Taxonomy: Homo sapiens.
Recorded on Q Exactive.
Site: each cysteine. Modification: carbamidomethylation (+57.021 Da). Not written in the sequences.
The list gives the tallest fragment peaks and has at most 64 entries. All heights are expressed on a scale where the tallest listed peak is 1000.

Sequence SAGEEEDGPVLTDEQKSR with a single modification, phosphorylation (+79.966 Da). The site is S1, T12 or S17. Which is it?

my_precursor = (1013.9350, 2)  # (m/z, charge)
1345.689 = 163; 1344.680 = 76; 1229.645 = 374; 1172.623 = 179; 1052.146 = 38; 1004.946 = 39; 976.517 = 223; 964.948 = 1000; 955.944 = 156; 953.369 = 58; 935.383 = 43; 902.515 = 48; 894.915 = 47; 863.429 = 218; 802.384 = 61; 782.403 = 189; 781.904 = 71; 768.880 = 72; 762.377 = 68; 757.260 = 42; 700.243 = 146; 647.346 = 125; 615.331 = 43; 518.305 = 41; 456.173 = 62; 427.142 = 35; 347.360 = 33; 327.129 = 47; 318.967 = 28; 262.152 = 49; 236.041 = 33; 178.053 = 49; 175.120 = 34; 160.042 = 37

y7 at 863.429, y8 at 976.517 and y11 at 1229.645 will fit S1 but will not fit T12. The site that agrees with y7 at 863.429, y8 at 976.517 and y11 at 1229.645 is S1 and not S17. Position of the modification: S1. Written out: S[+79.9663]AGEEEDGPVLTDEQKSR.

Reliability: 0.99
Fragment matches: prec-H3PO4 2+ = 964.948; y11 = 1229.645; y8 = 976.517; y7 = 863.429; y10 = 1172.623; b7-H3PO4 = 700.243; y5 = 647.346; y12 = 1344.680; y6 = 762.377; b5-H3PO4 = 456.173; y2 = 262.152; y16 2+ = 894.915; b4-H3PO4 = 327.129; y11 2+ = 615.331; b8-H3PO4 = 757.260; y4 = 518.305; prec-H2O 2+ = 1004.946; y1 = 175.120